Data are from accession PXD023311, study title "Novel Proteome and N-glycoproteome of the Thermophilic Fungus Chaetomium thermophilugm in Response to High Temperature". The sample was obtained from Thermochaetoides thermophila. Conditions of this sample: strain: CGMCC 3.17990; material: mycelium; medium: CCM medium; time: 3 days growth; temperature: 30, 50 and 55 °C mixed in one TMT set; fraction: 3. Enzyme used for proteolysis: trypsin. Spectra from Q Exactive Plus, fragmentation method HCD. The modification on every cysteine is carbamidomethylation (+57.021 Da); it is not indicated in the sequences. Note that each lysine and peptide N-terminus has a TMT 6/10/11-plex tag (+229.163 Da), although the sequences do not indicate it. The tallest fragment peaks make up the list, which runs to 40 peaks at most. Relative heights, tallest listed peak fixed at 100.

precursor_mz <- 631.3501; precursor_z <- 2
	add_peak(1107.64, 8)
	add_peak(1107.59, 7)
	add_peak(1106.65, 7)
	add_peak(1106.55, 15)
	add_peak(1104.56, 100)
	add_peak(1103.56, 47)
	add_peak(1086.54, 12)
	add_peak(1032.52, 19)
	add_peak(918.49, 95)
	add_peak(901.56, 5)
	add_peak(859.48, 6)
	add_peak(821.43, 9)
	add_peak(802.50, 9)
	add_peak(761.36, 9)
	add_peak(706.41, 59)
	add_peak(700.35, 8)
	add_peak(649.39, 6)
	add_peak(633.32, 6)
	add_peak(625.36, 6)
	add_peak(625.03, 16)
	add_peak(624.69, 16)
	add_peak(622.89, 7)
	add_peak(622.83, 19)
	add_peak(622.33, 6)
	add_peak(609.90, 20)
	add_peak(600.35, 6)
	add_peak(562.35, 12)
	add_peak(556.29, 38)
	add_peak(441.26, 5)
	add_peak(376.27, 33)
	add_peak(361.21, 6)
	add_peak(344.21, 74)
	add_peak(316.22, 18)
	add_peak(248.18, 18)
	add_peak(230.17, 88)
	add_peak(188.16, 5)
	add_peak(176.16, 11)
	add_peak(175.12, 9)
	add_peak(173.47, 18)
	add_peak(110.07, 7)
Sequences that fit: {"NPDGSWK": "very high, 99%"}
Mods: only the fixed ones | Formula: C51[13C]8H90N12[15N]2O16 | Calculated monoisotopic mass: 1260.6868 Da | Error: -0.9 ppm | Protein's organism: Chaetomium thermophilum | Stretches of unproven order: none
Peak annotations:
230.17,intact tag
316.22,a1
344.21,b1
376.27,y1
441.26,b2
556.29,b3
562.35,y2
622.83,precursor-NH3²⁺
649.39,y3
700.35,b5
706.41,y4
821.43,y5
918.49,y6